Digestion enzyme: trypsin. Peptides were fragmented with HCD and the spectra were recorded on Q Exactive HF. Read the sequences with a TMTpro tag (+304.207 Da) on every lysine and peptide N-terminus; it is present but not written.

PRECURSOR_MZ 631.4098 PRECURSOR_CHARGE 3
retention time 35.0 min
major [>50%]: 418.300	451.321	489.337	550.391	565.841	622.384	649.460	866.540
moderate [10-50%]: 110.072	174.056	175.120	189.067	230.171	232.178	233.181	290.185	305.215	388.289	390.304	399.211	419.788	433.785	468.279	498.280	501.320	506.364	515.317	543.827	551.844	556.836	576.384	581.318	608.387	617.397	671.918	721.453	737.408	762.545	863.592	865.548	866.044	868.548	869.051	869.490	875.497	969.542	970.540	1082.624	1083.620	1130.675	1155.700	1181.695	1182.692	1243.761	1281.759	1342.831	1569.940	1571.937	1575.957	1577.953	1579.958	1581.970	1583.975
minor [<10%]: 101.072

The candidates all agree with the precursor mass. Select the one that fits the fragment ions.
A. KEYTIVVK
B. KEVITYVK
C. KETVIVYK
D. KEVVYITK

KEYTIVVK, candidate A.

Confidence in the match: high, 99%
Matched peaks: 451.32 (y_1), 550.39 (y_2), 565.84 (b_4(2+)), 622.38 (b_5(2+)), 649.46 (y_3), 671.92 (b_6(2+)), 305.22 (intact tag), 515.32 (b_3(2+)), 433.79 (b_2(2+)), 762.55 (y_4), 863.59 (y_5), 1155.70 (y_7), 1342.83 (b_6), 1130.68 (b_4), 1243.76 (b_5), 556.84 (b_4-18(2+)), 721.45 (b_7(2+))